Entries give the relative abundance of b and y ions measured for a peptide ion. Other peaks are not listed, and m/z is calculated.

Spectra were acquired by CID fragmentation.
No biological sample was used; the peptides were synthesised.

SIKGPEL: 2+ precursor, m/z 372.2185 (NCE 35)
132.102	16	y1
201.123	28	b2
306.671	8	b6++
329.218	3	b3
358.197	1	y3
415.219	7	y4
483.293	1	b5
543.314	100	y5
612.335	48	b6

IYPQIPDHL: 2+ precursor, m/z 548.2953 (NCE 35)
277.155	10	b2
410.222	100	y7++
481.241	7	y4
482.748	2	b8++
491.753	3	y8++
594.325	2	y5
615.350	5	b5
819.436	33	y7

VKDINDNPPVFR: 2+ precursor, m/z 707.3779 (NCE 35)
228.171	6	b2
322.187	12	y2
343.198	8	b3
365.206	1	y6++
400.201	2	b7++
421.256	3	y3
422.719	1	y7++
456.282	9	b4
479.741	1	y8++
518.309	17	y4
536.283	2	y9++
570.325	6	b5
615.361	100	y5
620.322	2	b11++
657.844	21	y11++
685.352	65	b6
729.404	74	y6
799.394	22	b7
844.431	20	y7
896.447	5	b8
958.474	43	y8
993.500	2	b9
1071.558	16	y9
1092.568	6	b10
1186.585	49	y10
1239.637	6	b11

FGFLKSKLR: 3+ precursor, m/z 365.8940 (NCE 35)
175.119	2	y1
205.097	6	b2
252.169	2	y4++
288.203	4	y2
316.216	3	y5++
352.166	4	b3
372.758	6	y6++
416.298	1	y3
446.292	33	y7++
461.281	3	b8++
474.803	100	y8++
503.330	5	y4
631.425	2	y5

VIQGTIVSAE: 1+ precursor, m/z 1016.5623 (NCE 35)
341.218	2	b3
398.240	2	b4
499.287	12	b5
518.282	2	y5
612.372	55	b6
619.330	2	y6
676.351	17	y7
711.440	97	b7
798.472	43	b8
804.410	34	y8
869.509	100	b9

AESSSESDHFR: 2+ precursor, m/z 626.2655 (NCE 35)
201.087	6	b2
288.119	3	b3
322.187	10	y2
375.151	1	b4
439.194	6	y7++
459.246	21	y3
462.183	1	b5
465.675	2	b9++
482.710	18	y8++
526.226	100	y9++
574.273	11	y4
590.747	6	y10++
591.226	6	b6
661.305	29	y5
790.348	16	y6
793.285	6	b8
877.380	26	y7
930.344	9	b9
964.412	11	y8
1051.444	22	y9
1077.412	6	b10

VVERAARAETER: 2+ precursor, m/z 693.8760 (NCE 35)
405.209	23	y3
452.236	10	y8++
484.288	7	b4
491.775	10	b9++
530.286	70	y9++
534.252	7	y4
542.299	3	b10++
555.325	7	b5
605.289	27	y5
606.820	100	b11++
626.362	10	b6
644.342	17	y11++
782.463	13	b7
832.427	7	y7
853.500	10	b8
903.464	13	y8
982.543	20	b9
1083.591	10	b10
1212.633	100	b11

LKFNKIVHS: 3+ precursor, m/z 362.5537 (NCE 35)
106.050	2	y1
228.134	8	y4++
242.186	9	b2
243.109	9	y2
292.182	3	y5++
316.200	6	b5++
342.177	22	y3
349.203	9	y6++
372.742	7	b6++
389.255	3	b3
422.737	100	y7++
455.261	15	y4
486.785	37	y8++
490.806	40	b8++
503.298	2	b4
583.356	2	y5
631.393	6	b5

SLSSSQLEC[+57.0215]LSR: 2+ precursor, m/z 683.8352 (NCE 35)
201.123	4	b2
262.151	29	y2
288.155	10	b3
375.187	18	b4
389.200	3	y6++
453.229	2	y7++
462.219	4	b5
496.745	6	y8++
535.266	75	y4
540.261	5	y9++
583.777	100	y10++
590.278	17	b6
640.319	12	y11++
664.308	88	y5
703.362	20	b7
777.392	67	y6
832.405	19	b8
905.451	40	y7
992.435	49	b9
1079.515	26	y9
1105.519	22	b10
1166.547	45	y10
1192.551	12	b11

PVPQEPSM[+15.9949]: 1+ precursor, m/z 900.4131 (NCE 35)
350.138	10	y3
479.181	3	y4
551.282	14	b5
704.292	100	y6
735.367	2	b7

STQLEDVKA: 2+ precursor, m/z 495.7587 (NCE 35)
189.087	16	b2
218.150	45	y2
317.146	52	b3
401.719	82	y7++
430.230	32	b4
432.245	28	y4
451.235	39	b8++
452.243	17	y8++
559.272	34	b5
561.288	54	y5
674.299	100	b6
773.368	79	b7
802.430	70	y7
901.463	7	b8

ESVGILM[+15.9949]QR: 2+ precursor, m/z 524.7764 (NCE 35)
175.119	2	y1
303.178	9	y2
316.150	2	b3
338.694	2	y5++
367.205	5	y6++
373.172	2	b4
416.739	25	y7++
450.213	28	y3
486.256	11	b5
563.297	100	y4
599.340	4	b6
676.381	7	y5
733.403	28	y6
746.375	2	b7
832.471	3	y7
874.434	1	b8